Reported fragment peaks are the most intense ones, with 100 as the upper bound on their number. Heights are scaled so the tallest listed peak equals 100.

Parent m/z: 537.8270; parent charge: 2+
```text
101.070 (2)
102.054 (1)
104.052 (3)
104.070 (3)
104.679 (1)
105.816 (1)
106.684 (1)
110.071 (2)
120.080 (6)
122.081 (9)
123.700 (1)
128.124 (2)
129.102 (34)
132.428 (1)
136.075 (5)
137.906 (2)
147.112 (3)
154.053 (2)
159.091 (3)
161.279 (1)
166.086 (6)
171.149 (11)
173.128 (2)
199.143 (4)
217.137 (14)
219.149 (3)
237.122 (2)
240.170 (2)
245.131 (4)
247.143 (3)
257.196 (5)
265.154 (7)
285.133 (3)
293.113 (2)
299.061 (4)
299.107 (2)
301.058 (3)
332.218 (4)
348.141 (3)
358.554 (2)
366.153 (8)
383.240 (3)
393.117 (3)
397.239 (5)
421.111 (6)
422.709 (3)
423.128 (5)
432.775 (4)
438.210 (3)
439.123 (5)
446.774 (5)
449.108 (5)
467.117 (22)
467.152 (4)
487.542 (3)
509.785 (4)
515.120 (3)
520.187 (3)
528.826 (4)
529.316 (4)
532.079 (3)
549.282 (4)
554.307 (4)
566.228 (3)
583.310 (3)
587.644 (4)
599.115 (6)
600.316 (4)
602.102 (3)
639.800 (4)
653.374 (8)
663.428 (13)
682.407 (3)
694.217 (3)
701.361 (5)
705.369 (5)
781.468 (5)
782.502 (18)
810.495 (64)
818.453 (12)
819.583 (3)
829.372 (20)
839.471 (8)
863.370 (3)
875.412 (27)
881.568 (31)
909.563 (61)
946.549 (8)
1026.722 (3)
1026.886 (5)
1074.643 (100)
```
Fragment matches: 166.086 -> y1, 265.154 -> y2, 549.282 -> y4, 705.369 -> y6, 818.453 -> y7, 946.549 -> y8, 257.196 -> b2, 663.428 -> b6, 332.218 -> b6(2+), 810.495 -> b7, 909.563 -> b8, 247.143 -> y2-H2O, 240.170 -> b2-NH3, 397.239 -> b7-NH3(2+), 446.774 -> b8-NH3(2+), 782.502 -> a7, 881.568 -> a8, 529.316 -> prec-NH3(2+), 1074.643 -> prec, 110.071 -> imm(H), 120.080 -> imm(F)
Peptide candidates:
1) KKIGVHFVF [0.99]
Modified residues: none; Chemical formula: C54H83N13O10; Theoretical neutral mass: 1073.6386 Da; Matched intensity: 51%; Bonds covered: 7 of 8; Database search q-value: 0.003; Source protein: Cytosolic iron-sulfur assembly component 3 (CIAO3, Q9H6Q4); Residues: 144-152; Measured neutral mass: 1073.639 Da; Residues the ladder does not order: G4-V5

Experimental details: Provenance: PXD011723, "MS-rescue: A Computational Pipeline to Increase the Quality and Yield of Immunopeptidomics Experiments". Species of origin: Homo sapiens. Undigested sample; no protease applied. The instrument was Orbitrap Fusion Lumos.